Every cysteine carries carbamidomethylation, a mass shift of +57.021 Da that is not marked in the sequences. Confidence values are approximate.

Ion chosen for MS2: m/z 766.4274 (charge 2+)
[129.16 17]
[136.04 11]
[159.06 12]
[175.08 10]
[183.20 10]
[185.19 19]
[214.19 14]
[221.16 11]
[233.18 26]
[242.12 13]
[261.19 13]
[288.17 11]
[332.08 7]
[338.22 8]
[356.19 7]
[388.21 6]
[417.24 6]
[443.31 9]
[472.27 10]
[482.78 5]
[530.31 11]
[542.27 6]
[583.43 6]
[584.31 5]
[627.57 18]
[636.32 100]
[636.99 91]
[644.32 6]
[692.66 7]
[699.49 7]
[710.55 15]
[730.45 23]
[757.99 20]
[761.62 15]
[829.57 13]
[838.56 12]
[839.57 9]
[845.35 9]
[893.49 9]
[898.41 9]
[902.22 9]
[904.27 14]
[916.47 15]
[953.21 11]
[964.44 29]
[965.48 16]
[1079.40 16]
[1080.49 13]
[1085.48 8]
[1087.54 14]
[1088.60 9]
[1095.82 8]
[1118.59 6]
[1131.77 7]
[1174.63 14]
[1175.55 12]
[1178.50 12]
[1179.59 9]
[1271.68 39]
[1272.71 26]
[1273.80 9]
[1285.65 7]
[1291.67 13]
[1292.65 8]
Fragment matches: 175.08 is y1; 288.17 is y2; 530.31 is y4; 730.45 is y6; 829.57 is y7; 916.47 is y8; 1087.54 is y10; 1174.63 is y11; 1271.68 is y12; 636.32 is y12++; 261.19 is b2; 233.18 is a2; 1088.60 is y10 iso1; 1175.55 is y11 iso1; 1272.71 is y12 iso1
Call: IFPSGNSVSILELR - firm, 99%
Calculated monoisotopic mass: 1530.8406 Da
Precursor error: -0.2 ppm
Explained intensity: 36%
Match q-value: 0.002
Stretches of unproven order: I1-F2, G5-N6, S9-I10, L11-E12

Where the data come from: Derived from Mus musculus. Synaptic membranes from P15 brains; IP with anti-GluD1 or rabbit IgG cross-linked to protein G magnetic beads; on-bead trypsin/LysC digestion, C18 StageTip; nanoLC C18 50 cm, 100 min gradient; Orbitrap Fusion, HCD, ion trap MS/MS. The sample: strain: Swiss; material: brain synaptic membrane fraction; time: postnatal day 15; extract: immunoprecipitation, on-bead tryptic digest. Digestion enzyme: trypsin. Note that the data were acquired on Orbitrap Fusion Lumos with HCD fragmentation. Low-resolution MS/MS; allow 0.5 m/z on fragment masses.